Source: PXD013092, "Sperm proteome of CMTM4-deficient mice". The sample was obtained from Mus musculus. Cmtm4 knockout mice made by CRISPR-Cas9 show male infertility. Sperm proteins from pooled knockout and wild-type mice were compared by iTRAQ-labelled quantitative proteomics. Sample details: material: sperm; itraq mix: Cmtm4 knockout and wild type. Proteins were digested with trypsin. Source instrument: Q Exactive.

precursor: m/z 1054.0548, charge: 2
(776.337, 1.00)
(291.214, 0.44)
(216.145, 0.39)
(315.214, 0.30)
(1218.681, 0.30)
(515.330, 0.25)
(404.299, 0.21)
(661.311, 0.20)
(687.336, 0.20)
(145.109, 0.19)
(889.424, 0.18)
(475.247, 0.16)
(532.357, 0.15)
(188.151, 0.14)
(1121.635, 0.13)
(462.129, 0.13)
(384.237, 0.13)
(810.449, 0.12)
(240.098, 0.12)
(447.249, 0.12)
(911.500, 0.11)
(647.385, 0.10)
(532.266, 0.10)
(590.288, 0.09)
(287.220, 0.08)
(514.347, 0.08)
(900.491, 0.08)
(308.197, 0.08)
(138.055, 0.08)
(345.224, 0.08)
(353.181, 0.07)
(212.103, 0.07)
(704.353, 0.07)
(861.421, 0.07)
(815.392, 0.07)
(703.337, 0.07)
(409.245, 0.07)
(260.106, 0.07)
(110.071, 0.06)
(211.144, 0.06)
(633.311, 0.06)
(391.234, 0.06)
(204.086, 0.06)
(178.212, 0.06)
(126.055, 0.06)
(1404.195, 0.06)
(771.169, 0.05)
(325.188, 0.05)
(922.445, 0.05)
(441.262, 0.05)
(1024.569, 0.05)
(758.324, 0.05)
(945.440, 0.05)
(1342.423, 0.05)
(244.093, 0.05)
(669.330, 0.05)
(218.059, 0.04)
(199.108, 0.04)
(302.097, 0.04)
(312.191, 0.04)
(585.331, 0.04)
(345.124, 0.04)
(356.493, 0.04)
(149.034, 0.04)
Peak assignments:
| m/z | ion |
|---|---|
| 291.214 | y1 |
| 404.299 | y2 |
| 532.357 | y3 |
| 647.385 | y4 |
| 810.449 | y5 |
| 911.500 | y6 |
| 1024.569 | y7 |
| 1121.635 | y8 |
| 1218.681 | y9 |
| 216.145 | b1 |
| 315.214 | b2 |
| 475.247 | b3 |
| 532.266 | b4 |
| 661.311 | b5 |
| 776.337 | b6 |
| 889.424 | b7 |
| 514.347 | y3-H2O |
| 515.330 | y3-NH3 |
| 758.324 | b6-H2O |
| 188.151 | a1 |
| 287.220 | a2 |
| 447.249 | a3 |
| 633.311 | a5 |
| 861.421 | a7 |
| 211.144 | internal LP |
| 218.059 | internal C[Carbamidomethyl]G |
| 244.093 | internal DQ |
| 260.106 | internal VC[Carbamidomethyl] |
| 302.097 | internal GED |
| 308.197 | internal LPP |
| 312.191 | internal PLT |
| 409.245 | internal PPLT |
| 462.129 | internal C[Carbamidomethyl]GED |
| 687.336 | internal PPLTYD |
| 145.109 | intact tag |
Sequence: [iTRAQ4plex]-AVC[Carbamidomethyl]GEDLPPLTYDQLK[iTRAQ4plex] (almost certain)
Calculated mass: 2106.0911 Da; Protein: Lanosterol 14-alpha demethylase (Cyp51a1, Q8K0C4); Protein's organism: Mus musculus; Residues whose order the peaks leave open: none